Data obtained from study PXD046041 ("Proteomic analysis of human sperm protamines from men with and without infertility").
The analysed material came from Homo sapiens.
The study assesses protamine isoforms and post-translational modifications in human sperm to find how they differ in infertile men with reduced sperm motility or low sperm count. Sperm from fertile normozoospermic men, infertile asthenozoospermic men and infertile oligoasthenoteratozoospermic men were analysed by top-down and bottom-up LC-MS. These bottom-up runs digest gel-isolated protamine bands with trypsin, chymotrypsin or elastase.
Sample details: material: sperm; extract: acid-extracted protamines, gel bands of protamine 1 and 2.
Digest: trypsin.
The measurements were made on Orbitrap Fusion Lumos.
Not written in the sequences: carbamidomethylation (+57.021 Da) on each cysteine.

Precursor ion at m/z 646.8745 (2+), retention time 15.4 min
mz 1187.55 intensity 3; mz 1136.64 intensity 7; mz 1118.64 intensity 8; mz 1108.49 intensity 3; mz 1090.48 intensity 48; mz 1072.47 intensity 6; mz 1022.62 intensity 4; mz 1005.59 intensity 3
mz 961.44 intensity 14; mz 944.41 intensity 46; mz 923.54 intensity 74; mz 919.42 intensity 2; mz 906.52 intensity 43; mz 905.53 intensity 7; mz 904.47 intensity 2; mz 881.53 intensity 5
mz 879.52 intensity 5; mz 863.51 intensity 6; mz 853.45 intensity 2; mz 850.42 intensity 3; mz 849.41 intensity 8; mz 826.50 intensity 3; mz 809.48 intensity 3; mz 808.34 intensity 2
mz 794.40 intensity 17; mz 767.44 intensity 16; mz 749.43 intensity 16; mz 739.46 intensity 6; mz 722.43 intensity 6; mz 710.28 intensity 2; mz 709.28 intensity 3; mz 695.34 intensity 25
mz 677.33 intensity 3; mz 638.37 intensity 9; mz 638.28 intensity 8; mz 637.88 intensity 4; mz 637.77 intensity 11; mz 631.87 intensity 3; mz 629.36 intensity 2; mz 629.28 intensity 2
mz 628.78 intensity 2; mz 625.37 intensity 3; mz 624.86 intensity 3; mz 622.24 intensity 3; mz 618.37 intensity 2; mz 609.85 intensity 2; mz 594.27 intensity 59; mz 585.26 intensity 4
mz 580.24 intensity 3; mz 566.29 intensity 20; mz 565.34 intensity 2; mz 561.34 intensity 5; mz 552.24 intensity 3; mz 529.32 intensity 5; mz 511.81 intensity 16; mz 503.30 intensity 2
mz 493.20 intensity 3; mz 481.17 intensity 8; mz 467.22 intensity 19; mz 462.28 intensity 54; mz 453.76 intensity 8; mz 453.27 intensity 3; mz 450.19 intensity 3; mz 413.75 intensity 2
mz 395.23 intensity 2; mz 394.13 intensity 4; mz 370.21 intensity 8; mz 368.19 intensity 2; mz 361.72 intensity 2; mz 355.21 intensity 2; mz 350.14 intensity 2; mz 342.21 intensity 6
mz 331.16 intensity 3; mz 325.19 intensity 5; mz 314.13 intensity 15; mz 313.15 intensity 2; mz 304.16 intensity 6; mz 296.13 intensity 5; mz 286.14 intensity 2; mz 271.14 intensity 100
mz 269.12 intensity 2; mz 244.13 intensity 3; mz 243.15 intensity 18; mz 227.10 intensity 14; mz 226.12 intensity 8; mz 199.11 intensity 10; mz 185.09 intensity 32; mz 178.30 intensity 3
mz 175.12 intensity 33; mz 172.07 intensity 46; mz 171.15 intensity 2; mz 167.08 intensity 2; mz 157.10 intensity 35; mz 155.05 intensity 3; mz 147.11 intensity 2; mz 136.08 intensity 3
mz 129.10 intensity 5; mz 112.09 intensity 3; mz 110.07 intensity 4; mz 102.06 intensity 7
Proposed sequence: GNVVPSPLPTRR
How sure: 99%
Not ruled out: nothing close
Mods: none; Theoretical neutral mass: 1291.7361 Da; Error: -1.3 ppm; Share of listed intensity explained: 52%; Bond coverage: 8 of 11; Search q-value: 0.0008; Protein match: Calcium-regulated heat-stable protein 1 (CARHSP1, Q9Y2V2); Observed mass: 1291.734 Da
Peaks accounted for: 175.12 is y1+ | 529.32 is y4+ | 739.46 is y6+ | 826.50 is y7+ | 413.75 is y7++ | 923.54 is y8+ | 462.28 is y8++ | 511.81 is y9++ | 561.34 is y10++ | 618.37 is y11++ | 172.07 is b2+ | 271.14 is b3+ | 370.21 is b4+ | 1118.64 is b11+ | 722.43 is y6-NH3+ | 361.72 is y6-NH3++ | 905.53 is y8-H2O+ | 906.52 is y8-NH3+ | 453.27 is y8-H2O++ | 453.76 is y8-NH3++ | 1005.59 is y9-NH3+ | 503.30 is y9-NH3++ | 609.85 is y11-NH3++ | 155.05 is b2-NH3+ | 243.15 is a3+ | 342.21 is a4+ | 638.37 is p-NH3++ | 157.10 is int. PS-CO | 167.08 is int. PS-H2O | 185.09 is int. PS | 199.11 is int. PT | 355.21 is int. PTR | 395.23 is int. PSPL | 565.34 is int. PLPTR | 112.09 is R-NH3 immonium